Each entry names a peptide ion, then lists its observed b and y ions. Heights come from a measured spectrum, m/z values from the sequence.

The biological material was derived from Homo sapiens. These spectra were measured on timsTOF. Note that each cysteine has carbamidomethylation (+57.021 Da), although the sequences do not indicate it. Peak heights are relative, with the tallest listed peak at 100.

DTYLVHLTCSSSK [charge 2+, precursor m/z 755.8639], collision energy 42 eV
234.145 73 y2
380.145 59 b3
408.209 63 y4
493.229 97 b4
568.240 66 y5
592.298 100 b5
669.287 100 y6
729.357 66 b6
782.371 86 y7
842.441 44 b7
919.430 100 y8
1018.499 62 y9
1131.583 76 y10
1294.646 34 y11

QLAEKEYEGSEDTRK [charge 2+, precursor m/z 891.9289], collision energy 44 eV
404.262 100 y3
442.230 98 b4
519.289 91 y4
648.331 98 y5
699.367 64 b6
792.385 75 y7
862.430 67 b7
921.427 42 y8
991.473 81 b8
1084.491 72 y9
1213.533 72 y10
1341.628 54 y11

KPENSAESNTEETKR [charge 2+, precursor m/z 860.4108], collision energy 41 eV
355.198 100 b3
404.262 53 y3
556.273 51 b5
763.394 81 y6
843.384 46 b8
964.469 31 y8
1058.475 87 b10
1093.512 56 y9
1187.517 72 b11
1251.581 12 y11
1316.560 46 b12
1365.624 29 y12

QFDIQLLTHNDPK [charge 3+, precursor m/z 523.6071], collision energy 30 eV
244.166 100 y2
391.161 79 b3
473.235 56 y4
533.288 75 y9++
610.294 31 y5
632.304 46 b5
647.344 64 y11++
663.328 46 b11++
711.342 46 y6
720.878 66 y12++
824.426 65 y7
1065.569 8 y9

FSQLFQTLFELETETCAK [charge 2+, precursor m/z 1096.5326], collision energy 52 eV
363.166 59 b3
378.181 61 y3
476.250 53 b4
479.228 65 y4
608.271 89 y5
623.319 67 b5
709.319 59 y6
751.377 100 b6
838.361 37 y7
852.425 40 b7
951.445 69 y8
965.509 15 b8
1080.488 33 y9
1112.578 61 b9
1227.556 87 y10
1340.640 33 y11
1441.688 43 y12
1569.746 16 y13

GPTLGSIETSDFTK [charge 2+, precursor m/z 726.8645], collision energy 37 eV
256.129 69 b3
395.229 99 y3
426.235 100 b5
510.256 62 y4
513.267 29 b6
597.288 92 y5
626.351 69 b7
698.336 42 y6
827.378 92 y7
940.462 60 y8
943.473 60 b10
1027.494 74 y9
1084.516 98 y10
1197.600 67 y11
1298.647 23 y12

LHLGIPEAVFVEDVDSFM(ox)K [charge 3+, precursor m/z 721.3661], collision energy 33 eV
380.721 50 b7++
416.240 100 b8++
441.217 33 y3
465.774 13 b9++
528.249 46 y4
534.340 47 b5
539.308 60 b10++
616.779 35 y10++
643.276 32 y5
666.313 40 y11++
742.344 14 y6
760.411 13 b14++
760.435 35 b7
831.472 31 b8
857.371 7 y7
930.541 34 b9
986.414 51 y8
1077.609 42 b10
1085.482 5 y9
1232.550 34 y10

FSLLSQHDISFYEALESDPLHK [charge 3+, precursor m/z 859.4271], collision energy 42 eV
235.108 21 b2
284.172 40 y2
348.192 25 b3
397.256 18 y3
413.209 25 y7++
461.276 25 b4
464.730 41 b8++
469.751 18 y8++
494.309 85 y4
505.269 18 y9++
548.308 23 b5
564.788 45 b10++
569.791 31 y10++
609.336 41 y5
638.322 22 b11++
651.322 10 y11++
696.367 88 y6
719.854 24 b12++
724.856 45 y12++
768.372 29 y13++
784.375 42 b13++
813.425 21 b7
819.894 19 b14++
825.410 100 y7
876.436 16 b15++
928.452 31 b8
938.494 47 y8
950.957 16 y16++
1009.531 53 y9
1041.536 62 b9
1058.503 30 y18++
1115.045 24 y19++
1128.568 25 b10
1138.574 17 y10
1215.103 16 y21++
1275.637 4 b11
1438.700 25 b12
1535.738 23 y13
1567.743 21 b13

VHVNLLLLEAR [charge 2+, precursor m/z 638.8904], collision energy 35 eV
237.135 40 b2
336.203 25 b3
488.283 47 y4
563.330 16 b5
601.367 46 y5
676.414 21 b6
714.451 47 y6
789.498 15 b7
827.535 26 y7
941.578 100 y8
1031.625 10 b9
1040.646 39 y9
1177.705 47 y10

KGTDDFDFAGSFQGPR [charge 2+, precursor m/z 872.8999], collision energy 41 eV
517.225 52 b5
664.294 92 b6
748.374 91 y7
779.321 94 b7
819.411 100 y8
1343.601 78 y12

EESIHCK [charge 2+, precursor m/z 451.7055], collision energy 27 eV
259.092 97 b2
307.143 100 y2
444.202 84 y3
557.286 59 y4
644.318 68 y5
756.298 23 b6
773.361 28 y6